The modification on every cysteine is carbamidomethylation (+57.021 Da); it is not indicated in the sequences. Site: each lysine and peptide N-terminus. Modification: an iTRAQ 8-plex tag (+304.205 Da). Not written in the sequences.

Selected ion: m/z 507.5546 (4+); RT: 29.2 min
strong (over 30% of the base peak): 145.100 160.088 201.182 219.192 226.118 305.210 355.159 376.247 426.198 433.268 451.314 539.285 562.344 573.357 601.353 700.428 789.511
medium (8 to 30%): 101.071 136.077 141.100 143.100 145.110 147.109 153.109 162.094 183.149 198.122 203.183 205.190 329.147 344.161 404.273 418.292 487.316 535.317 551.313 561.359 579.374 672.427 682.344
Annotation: {"y1 +K": 451.314, "y2 +Q": 579.374, "y4 +PL": 789.511, "y6++ +AI": 487.316, "b1 +A": 376.247, "b2 +G": 433.268, "b4 +PA": 601.353, "b5 +V": 700.428, "y2-H2O": 561.359, "y2-NH3": 562.344, "a5": 672.427, "internal GPA": 226.118, "internal PQE": 355.159, "internal PQEA": 426.198, "Imm-Q": 101.071, "tag ion": 305.210}
Matches:
  AGPAVPQEAIPLQK (high)
Molecular formula: C78[13C]14H155N23[15N]2O25
Mass error: -7.1 ppm
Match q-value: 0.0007
Neutral mass: 2026.189 Da
Residues the ladder does not order: P3-A4, P6-E8, A9-I10, P11-L12

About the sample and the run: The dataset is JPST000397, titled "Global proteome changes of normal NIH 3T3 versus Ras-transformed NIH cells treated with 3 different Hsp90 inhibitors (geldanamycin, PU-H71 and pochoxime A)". Sample organism: Mus musculus. Sample conditions: material: cultured fibroblast cells; time: 24 h treatment; medium: DMEM with 10% fetal bovine serum; mixed in run: normal NIH-3T3 and Ras-transformed NIH-3T3 cells treated with vehicle (DMSO), geldanamycin, PU-H71 or pochoxime A. Protease used: trypsin. The spectra were recorded on TripleTOF 5600.